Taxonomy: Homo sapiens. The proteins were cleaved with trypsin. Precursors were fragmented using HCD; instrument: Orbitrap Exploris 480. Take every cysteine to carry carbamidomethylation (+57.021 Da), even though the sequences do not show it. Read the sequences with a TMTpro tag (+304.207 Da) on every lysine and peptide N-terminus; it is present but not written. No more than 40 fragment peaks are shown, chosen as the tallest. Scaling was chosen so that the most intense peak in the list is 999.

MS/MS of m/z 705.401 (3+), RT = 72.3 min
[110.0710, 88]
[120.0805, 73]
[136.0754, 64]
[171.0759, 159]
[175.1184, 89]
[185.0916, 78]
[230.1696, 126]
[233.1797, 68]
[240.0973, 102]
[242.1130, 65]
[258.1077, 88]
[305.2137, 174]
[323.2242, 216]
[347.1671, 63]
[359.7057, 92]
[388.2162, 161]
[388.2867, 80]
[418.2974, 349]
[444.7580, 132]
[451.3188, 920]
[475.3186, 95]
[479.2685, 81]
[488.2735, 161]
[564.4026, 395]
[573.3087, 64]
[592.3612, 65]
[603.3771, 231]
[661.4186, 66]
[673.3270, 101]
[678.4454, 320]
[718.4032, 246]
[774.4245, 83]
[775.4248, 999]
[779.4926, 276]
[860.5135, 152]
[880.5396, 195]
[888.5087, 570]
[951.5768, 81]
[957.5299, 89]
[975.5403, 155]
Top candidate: IGQDGISTSATTNLK
Match confidence: secure
PTMs: only the fixed ones
Calculated monoisotopic mass: 2113.1876 Da
Bonds covered: 13 of 14
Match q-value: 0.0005
Protein: Apolipoprotein B-100 (APOB, P04114)
Location: 1647-1661
Precursor neutral mass: 2113.181 Da
Order not fixed by the main ion series: T8-S9
Peak labels: b(5) (775.42), y(1) (451.32), b(6) (888.51), y(2) (564.40), b(1) (418.30), y(3) (678.45), y(4) (779.49), b(4) (718.40), b(3) (603.38), y(5) (880.54), intact tag (305.21), b(7) (975.54), a(6) (860.51), b(2) (475.32), b(7)-H2O (957.53), y(6) (951.58), y(3)-NH3 (661.42)